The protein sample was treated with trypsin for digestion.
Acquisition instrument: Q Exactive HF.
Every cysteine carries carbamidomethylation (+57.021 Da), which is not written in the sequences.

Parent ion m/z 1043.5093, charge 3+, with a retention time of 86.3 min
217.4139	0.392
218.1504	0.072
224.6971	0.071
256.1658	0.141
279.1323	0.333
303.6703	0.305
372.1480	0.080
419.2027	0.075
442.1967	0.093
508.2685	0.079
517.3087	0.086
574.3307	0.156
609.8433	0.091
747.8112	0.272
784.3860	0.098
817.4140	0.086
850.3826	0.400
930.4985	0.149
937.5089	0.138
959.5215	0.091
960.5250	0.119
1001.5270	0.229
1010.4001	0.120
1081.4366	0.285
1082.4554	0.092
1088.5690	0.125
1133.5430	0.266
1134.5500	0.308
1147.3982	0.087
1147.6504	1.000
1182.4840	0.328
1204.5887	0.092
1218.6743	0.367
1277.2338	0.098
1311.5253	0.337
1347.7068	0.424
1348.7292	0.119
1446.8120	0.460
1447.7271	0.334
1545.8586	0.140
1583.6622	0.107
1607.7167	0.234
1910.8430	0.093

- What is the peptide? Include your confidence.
  - RFDNGM(ox)ICATENSAVVEAPIYKEWLAK 99%

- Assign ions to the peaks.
  y9 1147.6504, y12 1446.8120, y11 1347.7068, b7 850.3826, y10 1218.6743, b11 1311.5253, b10 1182.4840, b9 1081.4366, b13-H2O 2+ 747.8112, y9 2+ 574.3307, y13 1545.8586, y7 937.5089, b8 1010.4001, b14 1583.6622, b17 1910.8430, y10 2+ 609.8433, y4 517.3087, internal-PIYKEW 817.4140, b3 419.2027, y2 218.1504

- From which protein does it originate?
  Aldehyde-alcohol dehydrogenase (adhE, A0AAX1K2M4), residues 250 to 276.

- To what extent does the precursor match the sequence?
  Calc. m/z 1043.5108, error -1.5 ppm.

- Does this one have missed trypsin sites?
  The peptide has 2, after R1 and K22.

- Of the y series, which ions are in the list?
  y2, y4, y7, y9, y10, y11, y12 and y13.